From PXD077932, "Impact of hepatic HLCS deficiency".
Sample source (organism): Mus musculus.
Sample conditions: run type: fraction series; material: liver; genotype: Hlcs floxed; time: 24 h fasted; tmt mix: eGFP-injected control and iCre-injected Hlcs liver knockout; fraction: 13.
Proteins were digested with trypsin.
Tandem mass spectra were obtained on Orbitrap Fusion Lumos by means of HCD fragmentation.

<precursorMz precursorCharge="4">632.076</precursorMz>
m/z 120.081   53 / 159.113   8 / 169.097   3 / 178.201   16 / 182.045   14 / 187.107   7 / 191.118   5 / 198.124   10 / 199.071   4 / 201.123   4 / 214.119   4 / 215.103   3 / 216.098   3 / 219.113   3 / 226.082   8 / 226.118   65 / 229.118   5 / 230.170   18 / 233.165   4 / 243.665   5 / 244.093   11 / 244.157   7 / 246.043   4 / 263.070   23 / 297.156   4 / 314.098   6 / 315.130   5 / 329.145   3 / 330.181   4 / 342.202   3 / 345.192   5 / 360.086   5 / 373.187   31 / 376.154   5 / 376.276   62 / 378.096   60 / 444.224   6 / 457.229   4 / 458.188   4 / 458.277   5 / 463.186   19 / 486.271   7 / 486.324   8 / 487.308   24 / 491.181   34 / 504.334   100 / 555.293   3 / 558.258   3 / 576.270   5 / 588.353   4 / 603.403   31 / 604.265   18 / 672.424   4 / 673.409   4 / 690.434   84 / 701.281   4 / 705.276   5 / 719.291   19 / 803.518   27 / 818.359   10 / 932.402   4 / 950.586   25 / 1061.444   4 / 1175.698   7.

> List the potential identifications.
DM(+15.99)DLIDVNEAFAPQFLSVQK(+229.16)
Confidence in the match: secure, 99%

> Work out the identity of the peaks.
376.28: y1, 504.33: y2, 603.40: y3, 690.43: y4, 803.52: y5, 950.59: y6, 1175.70: y8, 588.35: y8 2+, 263.07: b2, 378.10: b3, 491.18: b4, 604.27: b5, 719.29: b6, 818.36: b7, 932.40: b8, 1061.44: b9, 486.32: y2-H2O, 487.31: y2-NH3, 244.16: y2-NH3 2+, 672.42: y4-H2O, 673.41: y4-NH3, 199.07: b2-CH4SO, 314.10: b3-CH4SO, 360.09: b3-H2O, 701.28: b6-H2O, 463.19: a4, 576.27: a5, 159.11: SV-CO internal, 169.10: AP internal, 187.11: SV internal, 191.12: AF-CO internal, 198.12: PQ-CO internal, 201.12: LS internal, 214.12: VN internal, 215.10: DV internal, 216.10: NE-CO internal, 219.11: AF internal, 226.08: NE-H2O internal, 226.12: PQ internal, 229.12: DL internal, 244.09: NE internal, 297.16: APQ internal, 315.13: NEA internal, 329.15: DVN internal, 342.20: DLI internal, 373.19: PQF internal, 376.15: M(+15.99)DL internal, 444.22: FAPQ internal, 457.23: DLID internal, 458.19: DVNE internal, 486.27: PQFL internal, 120.08: imm(F), 230.17: whole tag

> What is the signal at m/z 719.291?
m/z 719.291, ion b6, the first 6 residues (DMDLID), charge 1+.

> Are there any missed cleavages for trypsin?
Count: 0.

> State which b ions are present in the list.
b2, b3, b4, b5, b6, b7, b8 and b9.

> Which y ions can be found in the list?
y1, y2, y3, y4, y5, y6 and y8.